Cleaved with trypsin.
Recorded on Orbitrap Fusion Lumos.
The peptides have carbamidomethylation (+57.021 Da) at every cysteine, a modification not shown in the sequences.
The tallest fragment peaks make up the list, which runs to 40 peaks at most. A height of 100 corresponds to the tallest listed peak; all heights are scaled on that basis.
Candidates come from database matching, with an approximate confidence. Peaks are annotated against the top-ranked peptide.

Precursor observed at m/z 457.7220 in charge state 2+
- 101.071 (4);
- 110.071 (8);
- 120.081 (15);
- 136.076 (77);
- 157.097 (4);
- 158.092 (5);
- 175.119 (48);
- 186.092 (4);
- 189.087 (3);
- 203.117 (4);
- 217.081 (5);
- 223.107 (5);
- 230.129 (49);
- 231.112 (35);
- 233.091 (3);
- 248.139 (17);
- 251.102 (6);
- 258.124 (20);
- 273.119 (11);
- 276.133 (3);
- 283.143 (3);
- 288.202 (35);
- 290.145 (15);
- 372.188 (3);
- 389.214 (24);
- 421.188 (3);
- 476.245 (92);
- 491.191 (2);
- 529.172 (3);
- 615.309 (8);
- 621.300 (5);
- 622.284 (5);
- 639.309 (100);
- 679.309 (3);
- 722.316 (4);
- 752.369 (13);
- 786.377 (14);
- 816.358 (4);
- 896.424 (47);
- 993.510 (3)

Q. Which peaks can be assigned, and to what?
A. 175.119 y1+ +R; 290.145 y2+ +D; 389.214 y3+ +V; 476.245 y4+ +S; 639.309 y5+ +Y; 786.377 y6+ +F; 276.133 b2+ +QF; 158.092 y1-NH3+; 273.119 y2-NH3+; 372.188 y3-NH3+; 621.300 y5-H2O+; 622.284 y5-NH3+; 258.124 b2-H2O+; 421.188 b3-H2O+; 722.316 b6-H2O+; 101.071 a1+; 248.139 a2+; 223.107 internal-YS-CO; 233.091 internal-YS-H2O; 251.102 internal-YS; 120.081 Imm-F; 136.076 Imm-Y

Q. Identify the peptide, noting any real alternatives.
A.
1) QFYSVDR - 0.99

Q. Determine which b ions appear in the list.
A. b2.